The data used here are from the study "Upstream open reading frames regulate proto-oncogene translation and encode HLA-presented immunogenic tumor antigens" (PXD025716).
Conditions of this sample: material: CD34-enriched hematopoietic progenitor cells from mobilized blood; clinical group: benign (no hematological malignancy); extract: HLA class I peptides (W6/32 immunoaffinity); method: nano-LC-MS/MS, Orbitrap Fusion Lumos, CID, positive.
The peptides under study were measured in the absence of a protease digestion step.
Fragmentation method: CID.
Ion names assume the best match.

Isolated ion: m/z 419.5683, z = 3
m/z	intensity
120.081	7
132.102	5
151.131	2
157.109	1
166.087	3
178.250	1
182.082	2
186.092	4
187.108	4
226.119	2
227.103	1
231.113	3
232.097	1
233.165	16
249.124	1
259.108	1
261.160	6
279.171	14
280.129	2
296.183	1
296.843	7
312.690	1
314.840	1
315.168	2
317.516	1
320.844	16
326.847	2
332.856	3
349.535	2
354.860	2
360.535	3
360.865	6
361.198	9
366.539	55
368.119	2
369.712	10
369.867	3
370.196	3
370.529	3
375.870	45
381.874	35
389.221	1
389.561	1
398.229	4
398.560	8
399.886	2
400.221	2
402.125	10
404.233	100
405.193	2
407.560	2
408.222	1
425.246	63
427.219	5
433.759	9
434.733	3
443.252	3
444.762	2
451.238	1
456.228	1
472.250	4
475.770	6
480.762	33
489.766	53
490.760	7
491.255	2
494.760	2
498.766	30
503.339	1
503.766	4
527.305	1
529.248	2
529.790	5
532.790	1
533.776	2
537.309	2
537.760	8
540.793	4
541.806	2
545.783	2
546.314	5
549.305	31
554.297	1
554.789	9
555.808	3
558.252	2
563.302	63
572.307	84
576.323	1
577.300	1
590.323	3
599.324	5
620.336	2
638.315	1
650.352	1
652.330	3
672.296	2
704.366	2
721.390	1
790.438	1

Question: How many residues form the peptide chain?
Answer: 9 residues in total.

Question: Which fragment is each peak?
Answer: 132.102 = y1, 279.171 = y2, 650.352 = y5, 157.109 = b2^2, 721.390 = b5, 361.198 = b5^2, 425.246 = b6^2, 489.766 = b7^2, 563.302 = b8^2, 261.160 = y2-18, 296.183 = b2-17, 443.252 = b3-17, 590.323 = b4-17, 704.366 = b5-17, 480.762 = b7-18^2, 554.297 = b8-18^2, 554.789 = b8-17^2, 120.081 = immonium F

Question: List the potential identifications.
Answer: {"RRFFNKEFL": "firm"}

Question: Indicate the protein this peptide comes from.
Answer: Cytosolic phospholipase A2 (PLA2G4A, P47712), residues 736 to 744.

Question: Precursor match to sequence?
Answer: Against the calculated m/z of 419.5681, the error is +0.4 ppm.

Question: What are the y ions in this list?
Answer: y1, y2 and y5.